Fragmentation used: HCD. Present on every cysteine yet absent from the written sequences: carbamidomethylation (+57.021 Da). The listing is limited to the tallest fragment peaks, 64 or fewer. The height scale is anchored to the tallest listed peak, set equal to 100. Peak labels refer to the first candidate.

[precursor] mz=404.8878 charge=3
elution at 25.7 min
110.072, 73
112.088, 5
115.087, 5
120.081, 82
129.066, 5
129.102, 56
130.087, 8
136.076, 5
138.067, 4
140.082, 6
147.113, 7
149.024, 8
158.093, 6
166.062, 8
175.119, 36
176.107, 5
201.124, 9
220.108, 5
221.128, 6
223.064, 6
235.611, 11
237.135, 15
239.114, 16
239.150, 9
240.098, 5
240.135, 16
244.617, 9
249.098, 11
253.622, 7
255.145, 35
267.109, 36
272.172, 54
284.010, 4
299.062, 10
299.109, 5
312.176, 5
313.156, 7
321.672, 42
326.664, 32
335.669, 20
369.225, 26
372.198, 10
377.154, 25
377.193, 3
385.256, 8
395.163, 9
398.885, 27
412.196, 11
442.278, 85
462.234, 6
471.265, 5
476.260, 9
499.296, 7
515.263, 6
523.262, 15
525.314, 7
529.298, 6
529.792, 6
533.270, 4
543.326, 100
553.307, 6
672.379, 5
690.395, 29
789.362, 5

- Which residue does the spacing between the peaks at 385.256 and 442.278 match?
  Spacing 57.022 -> glycine (G), residue mass 57.021.

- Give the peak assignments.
  - y1, 175.119
- y2, 272.172
- y3, 385.256
- y4, 442.278
- y5, 543.326
- y6, 690.395
- b2, 267.109
- b3, 395.163
- b4, 523.262
- b5++, 335.669
- y1-NH3, 158.093
- y2-NH3, 255.145
- y5-H2O, 525.314
- y6-H2O, 672.379
- y9-H2O++, 529.298
- b2-H2O, 249.098
- b3-H2O, 377.154
- b4-NH3++, 253.622
- b5-H2O++, 326.664
- a2, 239.114
- parent-H2O+++, 398.885
- internal EQKF, 533.270
- immonium H, 110.072
- immonium R-NH3, 112.088
- immonium F, 120.081

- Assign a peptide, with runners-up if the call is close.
  * HEQKFTGLPR (confident)

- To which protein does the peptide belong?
  Serine/threonine-protein kinase PAK 4 (PAK4, O96013), residues 28 to 37.

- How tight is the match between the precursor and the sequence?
  Referenced to the computed m/z of 404.8876, the error is +0.4 ppm.

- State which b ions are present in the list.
  b2, b3, b4 and b5.

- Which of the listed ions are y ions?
  y1, y2, y3, y4, y5 and y6.